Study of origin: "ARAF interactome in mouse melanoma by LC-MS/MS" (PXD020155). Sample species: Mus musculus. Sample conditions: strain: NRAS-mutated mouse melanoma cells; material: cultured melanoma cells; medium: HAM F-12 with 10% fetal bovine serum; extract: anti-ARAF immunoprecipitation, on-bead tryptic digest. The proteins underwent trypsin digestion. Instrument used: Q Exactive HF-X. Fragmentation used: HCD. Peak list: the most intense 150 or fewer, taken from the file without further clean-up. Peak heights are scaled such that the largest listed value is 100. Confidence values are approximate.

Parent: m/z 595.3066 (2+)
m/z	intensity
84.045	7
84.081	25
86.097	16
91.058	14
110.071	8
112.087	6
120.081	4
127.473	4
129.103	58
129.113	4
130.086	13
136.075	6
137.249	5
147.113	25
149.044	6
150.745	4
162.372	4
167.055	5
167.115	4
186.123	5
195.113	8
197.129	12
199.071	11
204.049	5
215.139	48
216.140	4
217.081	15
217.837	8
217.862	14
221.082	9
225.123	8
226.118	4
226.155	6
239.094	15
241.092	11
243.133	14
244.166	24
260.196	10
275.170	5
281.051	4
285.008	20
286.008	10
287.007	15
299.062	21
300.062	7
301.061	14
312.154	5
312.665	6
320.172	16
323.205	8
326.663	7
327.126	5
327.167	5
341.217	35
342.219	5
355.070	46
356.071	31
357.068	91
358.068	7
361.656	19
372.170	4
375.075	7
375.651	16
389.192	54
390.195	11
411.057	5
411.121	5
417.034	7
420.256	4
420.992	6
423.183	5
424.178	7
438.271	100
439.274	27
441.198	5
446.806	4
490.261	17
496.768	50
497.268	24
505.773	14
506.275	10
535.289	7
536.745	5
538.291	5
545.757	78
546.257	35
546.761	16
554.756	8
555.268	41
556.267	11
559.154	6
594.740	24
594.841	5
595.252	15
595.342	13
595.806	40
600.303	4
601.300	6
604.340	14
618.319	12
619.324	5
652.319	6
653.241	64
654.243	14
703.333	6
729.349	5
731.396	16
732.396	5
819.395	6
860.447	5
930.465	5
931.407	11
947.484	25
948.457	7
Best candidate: EISELQSQQK (confidence 99%)
PTMs: none | Chemical formula: C49H84N14O20 | Calculated monoisotopic mass: 1188.5986 Da | Explained intensity: 19% | Neutral mass: 1188.599 Da | Order taken from the database: E1-I2, S7-Q8
Assigned peaks: {"147.113": "y1", "275.170": "y2", "490.261": "y4", "618.319": "y5", "731.396": "y6", "860.447": "y7", "947.484": "y8", "243.133": "b2", "129.103": "y1-H2O", "130.086": "y1-NH3", "600.303": "y5-H2O", "601.300": "y5-NH3", "225.123": "b2-H2O", "312.154": "b3-H2O", "441.198": "b4-H2O", "215.139": "a2", "84.045": "imm. E-H2O", "84.081": "imm. K-NH3", "86.097": "imm. L/I", "216.140": "a2 M+1", "619.324": "y5 M+1", "732.396": "y6 M+1"}